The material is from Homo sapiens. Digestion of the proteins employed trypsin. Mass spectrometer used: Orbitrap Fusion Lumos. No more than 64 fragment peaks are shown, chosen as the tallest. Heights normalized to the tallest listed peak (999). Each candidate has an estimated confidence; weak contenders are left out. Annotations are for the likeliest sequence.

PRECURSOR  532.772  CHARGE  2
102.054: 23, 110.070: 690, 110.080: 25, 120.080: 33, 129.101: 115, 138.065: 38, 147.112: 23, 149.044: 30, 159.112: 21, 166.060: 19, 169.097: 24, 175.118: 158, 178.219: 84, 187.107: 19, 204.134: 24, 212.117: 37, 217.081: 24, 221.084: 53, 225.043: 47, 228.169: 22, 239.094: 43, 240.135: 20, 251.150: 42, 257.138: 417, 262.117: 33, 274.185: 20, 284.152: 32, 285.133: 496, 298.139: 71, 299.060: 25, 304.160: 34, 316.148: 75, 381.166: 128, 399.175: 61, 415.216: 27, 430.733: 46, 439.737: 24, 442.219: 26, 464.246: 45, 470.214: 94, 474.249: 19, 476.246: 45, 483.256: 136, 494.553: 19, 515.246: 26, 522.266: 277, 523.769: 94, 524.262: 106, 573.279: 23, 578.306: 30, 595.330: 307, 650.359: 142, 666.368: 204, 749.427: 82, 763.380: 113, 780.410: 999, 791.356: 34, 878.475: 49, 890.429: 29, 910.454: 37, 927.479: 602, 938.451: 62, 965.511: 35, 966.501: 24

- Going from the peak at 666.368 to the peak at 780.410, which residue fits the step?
  The gap is 114.042, which matches asparagine (N), residue mass 114.043.

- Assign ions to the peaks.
  m/z 110.070: Imm-H
m/z 120.080: Imm-F
m/z 169.097: internal-AP
m/z 175.118: y1
m/z 257.138: a2
m/z 262.117: internal-FN
m/z 274.185: y2
m/z 285.133: b2
m/z 381.166: b3-H2O
m/z 399.175: b3
m/z 442.219: a4
m/z 464.246: y8^2+
m/z 470.214: b4
m/z 523.769: prec-H2O^2+
m/z 524.262: prec-NH3^2+
m/z 578.306: y5-NH3
m/z 595.330: y5
m/z 666.368: y6
m/z 763.380: y7-NH3
m/z 780.410: y7
m/z 791.356: b7
m/z 890.429: b8
m/z 910.454: y8-NH3
m/z 927.479: y8

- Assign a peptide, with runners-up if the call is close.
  {"HFNAPSHVR": "99%"}

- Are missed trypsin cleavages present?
  No site was missed.

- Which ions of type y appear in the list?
  y1, y2, y5, y6, y7 and y8.

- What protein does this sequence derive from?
  Ribosomal protein uL24-like (RPL26L1, Q9UNX3), residues 18 to 26.